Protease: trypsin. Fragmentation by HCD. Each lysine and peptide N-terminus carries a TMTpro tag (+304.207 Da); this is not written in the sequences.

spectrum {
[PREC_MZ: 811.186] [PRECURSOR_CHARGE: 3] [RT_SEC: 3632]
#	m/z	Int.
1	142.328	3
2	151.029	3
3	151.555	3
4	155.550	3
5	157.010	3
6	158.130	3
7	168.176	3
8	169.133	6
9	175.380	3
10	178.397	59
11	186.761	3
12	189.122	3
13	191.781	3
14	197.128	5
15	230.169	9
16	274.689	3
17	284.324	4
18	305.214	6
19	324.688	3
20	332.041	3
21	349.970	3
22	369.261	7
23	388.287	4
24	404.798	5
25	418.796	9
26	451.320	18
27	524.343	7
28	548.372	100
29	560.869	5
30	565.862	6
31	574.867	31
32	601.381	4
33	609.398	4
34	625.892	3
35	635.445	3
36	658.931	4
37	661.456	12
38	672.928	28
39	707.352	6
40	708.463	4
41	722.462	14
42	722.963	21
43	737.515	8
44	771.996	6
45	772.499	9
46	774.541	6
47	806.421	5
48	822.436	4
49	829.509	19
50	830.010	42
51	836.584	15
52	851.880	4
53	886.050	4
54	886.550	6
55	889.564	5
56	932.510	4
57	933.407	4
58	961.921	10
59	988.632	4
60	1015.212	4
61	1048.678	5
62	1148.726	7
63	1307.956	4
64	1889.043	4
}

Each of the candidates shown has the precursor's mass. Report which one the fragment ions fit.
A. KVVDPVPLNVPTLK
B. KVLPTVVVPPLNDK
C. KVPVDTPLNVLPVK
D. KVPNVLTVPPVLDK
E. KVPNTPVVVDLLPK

Select E (KVPNTPVVVDLLPK). The b and y ions that match come to 5 for A, 5 for B, 5 for C, 6 for D and 19 for E.

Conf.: near certain
Annotation: 169.133 [internal VP-CO], 197.128 [internal VP], 274.689 [y(2)++], 305.214 [tag ion], 369.261 [b(1)++], 418.796 [b(2)++], 451.320 [y(1)], 524.343 [b(4)++], 548.372 [y(2)], 565.862 [b(5)-H2O++], 574.867 [b(5)++], 661.456 [y(3)], 672.928 [b(7)++], 722.462 [b(8)++], 722.963 [b(8)++ iso1], 737.515 [b(1)], 771.996 [b(9)++], 772.499 [b(9)++ iso1], 774.541 [y(4)], 829.509 [b(10)++], 836.584 [b(2)], 886.050 [b(11)++], 886.550 [b(11)++ iso1], 889.564 [y(5)], 988.632 [y(6)], 1148.726 [b(5)]